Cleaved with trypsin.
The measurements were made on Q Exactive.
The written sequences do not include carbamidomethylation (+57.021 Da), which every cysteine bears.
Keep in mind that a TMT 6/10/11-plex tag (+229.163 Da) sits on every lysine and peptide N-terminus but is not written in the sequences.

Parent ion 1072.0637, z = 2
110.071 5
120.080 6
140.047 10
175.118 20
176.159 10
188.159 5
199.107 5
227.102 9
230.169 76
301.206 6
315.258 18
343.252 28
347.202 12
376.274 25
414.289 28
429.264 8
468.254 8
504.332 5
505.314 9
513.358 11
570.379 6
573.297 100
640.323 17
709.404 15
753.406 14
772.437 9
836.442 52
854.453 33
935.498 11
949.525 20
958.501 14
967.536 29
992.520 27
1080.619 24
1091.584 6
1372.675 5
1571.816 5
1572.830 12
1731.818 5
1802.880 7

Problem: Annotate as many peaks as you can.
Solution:
y1: 175.118
y3: 347.202
y5: 573.297
b1: 343.252
b2: 414.289
b3: 513.358
b4: 570.379
b6: 772.437
b8: 958.501
a1: 315.258
intact tag: 230.169

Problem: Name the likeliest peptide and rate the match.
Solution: IAVGSDADIVVWDPEATR
ID confidence: near certain
Other possibilities: none found

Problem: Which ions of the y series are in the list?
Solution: y1, y3 and y5.

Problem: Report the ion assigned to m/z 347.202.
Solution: You are looking at y3 at m/z 347.202, which corresponds to the last 3 residues (ATR), charge 1+.